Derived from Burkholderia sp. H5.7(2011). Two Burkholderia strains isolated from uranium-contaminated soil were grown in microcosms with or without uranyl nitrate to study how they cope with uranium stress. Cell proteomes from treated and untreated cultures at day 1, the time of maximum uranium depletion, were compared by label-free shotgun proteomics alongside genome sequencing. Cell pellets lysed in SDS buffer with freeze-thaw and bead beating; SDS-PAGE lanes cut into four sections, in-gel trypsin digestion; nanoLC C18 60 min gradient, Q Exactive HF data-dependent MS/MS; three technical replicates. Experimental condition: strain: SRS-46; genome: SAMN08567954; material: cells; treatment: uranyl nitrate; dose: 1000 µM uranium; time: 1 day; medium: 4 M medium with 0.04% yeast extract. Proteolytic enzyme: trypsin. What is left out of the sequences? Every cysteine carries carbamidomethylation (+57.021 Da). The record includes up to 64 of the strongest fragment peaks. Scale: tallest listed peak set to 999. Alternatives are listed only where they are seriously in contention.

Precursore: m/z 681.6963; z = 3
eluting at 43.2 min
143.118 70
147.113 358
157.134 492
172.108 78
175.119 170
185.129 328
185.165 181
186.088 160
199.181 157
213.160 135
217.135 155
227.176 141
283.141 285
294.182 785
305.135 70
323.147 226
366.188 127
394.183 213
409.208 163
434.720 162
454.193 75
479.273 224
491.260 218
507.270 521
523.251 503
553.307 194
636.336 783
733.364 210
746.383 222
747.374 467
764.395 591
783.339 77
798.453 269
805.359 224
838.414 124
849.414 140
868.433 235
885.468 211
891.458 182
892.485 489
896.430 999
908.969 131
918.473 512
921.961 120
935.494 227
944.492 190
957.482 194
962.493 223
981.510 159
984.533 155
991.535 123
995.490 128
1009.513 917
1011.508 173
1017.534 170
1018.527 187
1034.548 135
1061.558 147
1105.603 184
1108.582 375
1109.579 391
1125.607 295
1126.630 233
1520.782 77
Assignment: LAGQHPEYLVK[Carbamyl]QLNDFK, probability 90%
Formula: C93H143N25O27; Error: +4.2 ppm; Cleavages seen: 12 of 16; Precursor neutral mass: 2042.067 Da; Order not shown by the fragments: L1-A2, G3-H5, P6-E7
Ions assigned:
| m/z | ion |
|---|---|
| 147.113 | y1 |
| 157.134 | a2 |
| 185.129 | b2 |
| 185.165 | LV-CO internal |
| 186.088 | GQ internal |
| 213.160 | LV internal |
| 294.182 | y2 |
| 323.147 | GQH internal |
| 394.183 | AGQH internal |
| 409.208 | y3 |
| 479.273 | a5 |
| 507.270 | b5 |
| 523.251 | y4 |
| 636.336 | y5 |
| 733.364 | b7 |
| 746.383 | y6-H2O |
| 747.374 | y6-NH3 |
| 764.395 | y6 |
| 868.433 | a8 |
| 896.430 | b8 |
| 918.473 | y7-NH3 |
| 935.494 | y7 |
| 1009.513 | b9 |
| 1017.534 | y8-NH3 |
| 1108.582 | b10 |
| 1109.579 | b10 isotope |